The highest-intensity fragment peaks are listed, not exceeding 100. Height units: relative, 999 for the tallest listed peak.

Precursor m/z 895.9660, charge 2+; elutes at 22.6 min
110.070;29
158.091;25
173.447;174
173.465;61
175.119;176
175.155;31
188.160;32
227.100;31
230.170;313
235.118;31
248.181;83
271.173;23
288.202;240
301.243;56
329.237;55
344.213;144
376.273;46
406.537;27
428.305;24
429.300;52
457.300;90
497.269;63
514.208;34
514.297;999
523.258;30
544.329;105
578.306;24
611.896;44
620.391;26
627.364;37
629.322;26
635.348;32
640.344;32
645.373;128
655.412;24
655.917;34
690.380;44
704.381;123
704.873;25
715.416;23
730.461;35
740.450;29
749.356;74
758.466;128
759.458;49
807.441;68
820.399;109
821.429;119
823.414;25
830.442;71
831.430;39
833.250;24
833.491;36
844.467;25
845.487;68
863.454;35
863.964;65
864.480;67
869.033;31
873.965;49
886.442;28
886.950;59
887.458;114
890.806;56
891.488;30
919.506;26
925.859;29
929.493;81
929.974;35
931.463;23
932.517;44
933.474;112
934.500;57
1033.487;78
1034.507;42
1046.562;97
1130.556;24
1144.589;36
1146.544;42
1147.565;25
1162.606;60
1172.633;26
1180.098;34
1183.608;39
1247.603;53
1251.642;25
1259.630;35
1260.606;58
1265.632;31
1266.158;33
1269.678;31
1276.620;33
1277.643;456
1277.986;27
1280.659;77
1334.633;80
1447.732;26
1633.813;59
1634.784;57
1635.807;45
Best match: [+229.1629]-NLSTISSTEDPELR
ID confidence: 99%
Other contenders: none
PTMs: a TMT 6/10/11-plex tag on the N-terminus | Explained intensity: 55% | Bonds covered: 11 of 13 | Precursor neutral mass: 1789.917 Da
Assignments:
158.09	y1-NH3
175.12	y1
227.10	int PE
230.17	tag ion
271.17	y2-NH3
288.20	y2
344.21	b1
429.30	a2
457.30	b2
497.27	y4-NH3
514.30	y4
544.33	b3
627.36	b4-H2O
629.32	y5
645.37	b4
730.46	a5
740.45	b5-H2O
758.47	b5
845.49	b6
886.95	p-H2O++
887.46	p-NH3++
932.52	b7
1033.49	y9
1144.59	b9-H2O
1146.54	y10
1162.61	b9
1247.60	y11
1259.63	b10-H2O
1260.61	b10-NH3
1277.64	b10
1334.63	y12
1447.73	y13

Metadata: The sample material stems from Arabidopsis thaliana. Sample details: material: seedling. Protease used: trypsin. Spectra were acquired by HCD fragmentation; the instrument was Q Exactive.